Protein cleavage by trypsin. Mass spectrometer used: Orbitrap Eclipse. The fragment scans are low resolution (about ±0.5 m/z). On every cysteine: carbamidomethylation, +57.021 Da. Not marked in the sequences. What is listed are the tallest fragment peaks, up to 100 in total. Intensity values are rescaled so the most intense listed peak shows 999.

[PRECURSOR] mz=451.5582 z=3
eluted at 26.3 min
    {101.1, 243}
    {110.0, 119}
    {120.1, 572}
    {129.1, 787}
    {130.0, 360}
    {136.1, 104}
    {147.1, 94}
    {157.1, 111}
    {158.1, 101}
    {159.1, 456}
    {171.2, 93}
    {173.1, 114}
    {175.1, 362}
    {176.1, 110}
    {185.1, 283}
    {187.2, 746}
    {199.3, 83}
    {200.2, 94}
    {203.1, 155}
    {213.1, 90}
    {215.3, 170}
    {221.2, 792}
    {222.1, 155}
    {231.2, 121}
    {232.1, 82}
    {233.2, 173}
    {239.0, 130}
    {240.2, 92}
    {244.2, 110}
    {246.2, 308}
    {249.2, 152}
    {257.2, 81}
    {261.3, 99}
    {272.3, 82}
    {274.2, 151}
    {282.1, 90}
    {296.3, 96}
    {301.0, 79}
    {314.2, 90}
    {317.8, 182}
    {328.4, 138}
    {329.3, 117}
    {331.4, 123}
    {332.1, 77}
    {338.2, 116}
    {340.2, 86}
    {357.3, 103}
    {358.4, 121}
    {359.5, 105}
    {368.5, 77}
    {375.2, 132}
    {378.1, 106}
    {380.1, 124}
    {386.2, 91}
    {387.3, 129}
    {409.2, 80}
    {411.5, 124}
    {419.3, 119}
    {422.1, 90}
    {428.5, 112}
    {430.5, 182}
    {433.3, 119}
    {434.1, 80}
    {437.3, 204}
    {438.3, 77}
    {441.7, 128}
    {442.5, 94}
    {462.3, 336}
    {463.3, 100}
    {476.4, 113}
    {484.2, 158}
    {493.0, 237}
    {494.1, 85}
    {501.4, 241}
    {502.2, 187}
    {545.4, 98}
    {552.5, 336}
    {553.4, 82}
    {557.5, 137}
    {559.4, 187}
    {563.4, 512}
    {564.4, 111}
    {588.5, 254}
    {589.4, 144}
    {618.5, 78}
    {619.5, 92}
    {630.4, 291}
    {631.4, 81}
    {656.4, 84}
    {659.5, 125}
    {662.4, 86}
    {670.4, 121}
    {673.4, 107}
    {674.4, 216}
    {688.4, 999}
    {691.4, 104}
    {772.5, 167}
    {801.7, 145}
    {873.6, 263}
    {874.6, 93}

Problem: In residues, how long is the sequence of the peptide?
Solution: The peptide has 11 residues.

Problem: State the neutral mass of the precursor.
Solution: 1351.653 Da, found by subtracting 1.00728 from the m/z and multiplying the difference by 3.

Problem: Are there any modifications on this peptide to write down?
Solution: No, nothing to report.

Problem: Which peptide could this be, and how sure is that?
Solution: AKEFWQTSEAR
Chance of being right: 99%

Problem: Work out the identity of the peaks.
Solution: {"imm. F": 120.1, "y5": 563.4, "imm. W": 159.1, "y1": 175.1, "y4": 462.3, "y2": 246.2, "y3": 375.2, "b4": 476.4, "y5 iso1": 564.4, "y6": 691.4, "y4 iso1": 463.3, "b2": 200.2, "b5": 662.4, "a3": 301.0}

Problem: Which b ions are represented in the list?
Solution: b2, b4 and b5.

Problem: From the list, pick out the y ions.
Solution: y1, y2, y3, y4, y5 and y6.

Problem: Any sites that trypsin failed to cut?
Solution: Missed sites: 1, after K2.

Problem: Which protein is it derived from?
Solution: Uncharacterized protein (TGME49_209890, A0A125YZQ5), residues 83 to 93.